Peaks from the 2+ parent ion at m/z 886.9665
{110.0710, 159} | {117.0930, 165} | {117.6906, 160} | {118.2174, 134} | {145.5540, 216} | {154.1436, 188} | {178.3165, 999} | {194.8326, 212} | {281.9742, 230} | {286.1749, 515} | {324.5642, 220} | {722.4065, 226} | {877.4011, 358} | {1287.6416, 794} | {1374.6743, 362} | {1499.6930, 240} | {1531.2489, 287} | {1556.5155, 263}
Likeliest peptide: SVVLSPSLLGSEEGAEAK
Posterior probability: 0.60
Other contenders: none found
Peak annotations:
| m/z | ion |
|---|---|
| 286.17 | b3 |
| 877.40 | y9 |
| 1287.64 | y13 |
| 1374.67 | y14 |

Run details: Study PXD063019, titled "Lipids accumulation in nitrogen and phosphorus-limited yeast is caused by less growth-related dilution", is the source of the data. Species in the dataset: Yarrowia lipolytica and Rhodotorula toruloides. Conditions of this sample: strain: IFO0880; material: cells; method: label-free data-dependent acquisition, Orbitrap Fusion Lumos. The sample was digested using trypsin. Fragmentation: HCD.